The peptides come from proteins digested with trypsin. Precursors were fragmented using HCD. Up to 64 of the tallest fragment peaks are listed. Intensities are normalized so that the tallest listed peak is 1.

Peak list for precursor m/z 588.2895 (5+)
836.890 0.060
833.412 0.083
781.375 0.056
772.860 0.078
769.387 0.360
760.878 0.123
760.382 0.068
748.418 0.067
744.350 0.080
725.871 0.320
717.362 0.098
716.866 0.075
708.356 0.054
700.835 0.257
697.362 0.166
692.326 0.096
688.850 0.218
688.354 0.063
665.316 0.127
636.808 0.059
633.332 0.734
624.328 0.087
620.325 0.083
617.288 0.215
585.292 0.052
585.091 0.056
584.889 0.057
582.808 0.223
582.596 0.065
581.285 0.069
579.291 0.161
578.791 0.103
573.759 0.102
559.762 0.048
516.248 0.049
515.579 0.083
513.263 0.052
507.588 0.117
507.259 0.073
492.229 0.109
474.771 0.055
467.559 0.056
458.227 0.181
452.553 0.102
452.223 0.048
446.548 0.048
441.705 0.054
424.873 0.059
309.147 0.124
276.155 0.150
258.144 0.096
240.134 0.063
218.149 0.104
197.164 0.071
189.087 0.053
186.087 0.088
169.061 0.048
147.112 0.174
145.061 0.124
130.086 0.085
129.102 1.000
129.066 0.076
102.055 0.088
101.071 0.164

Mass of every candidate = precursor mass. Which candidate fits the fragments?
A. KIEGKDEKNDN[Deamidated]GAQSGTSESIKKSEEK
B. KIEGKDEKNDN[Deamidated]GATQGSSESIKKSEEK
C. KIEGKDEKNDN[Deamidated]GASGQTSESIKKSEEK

Select C (KIEGKDEKNDN[Deamidated]GASGQTSESIKKSEEK).

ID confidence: probable
What each peak is:
* 101.071 = Imm-Q
* 102.055 = Imm-E
* 129.066 = GA internal
* 129.102 = y1-H2O+
* 130.086 = y1-NH3+
* 145.061 = SG internal
* 147.112 = y1+
* 186.087 = GQ internal
* 189.087 = TS internal
* 258.144 = y2-H2O+
* 276.155 = y2+
* 424.873 = b11+++
* 467.559 = b13+++
* 474.771 = y8++
* 492.229 = y4+
* 513.263 = y14+++
* 515.579 = b15+++
* 579.291 = b10++
* 582.808 = y10++
* 584.889 = parent-NH3^5
* 585.091 = parent-NH3^5 M+1
* 585.292 = parent-NH3^5 M+2
* 620.325 = y5+
* 624.328 = y11-H2O++
* 633.332 = y11++
* 636.808 = b11++
* 665.316 = b12++
* 688.354 = y12-H2O++
* 688.850 = y12-NH3++
* 692.326 = b13-NH3++
* 697.362 = y12++
* 700.835 = b13++
* 716.866 = y13-H2O++
* 717.362 = y13-NH3++
* 725.871 = y13++
* 744.350 = b14++
* 748.418 = y6+
* 760.382 = y14-H2O++
* 760.878 = y14-NH3++
* 769.387 = y14++
* 772.860 = b15++
* 833.412 = y16++
* 836.890 = b16++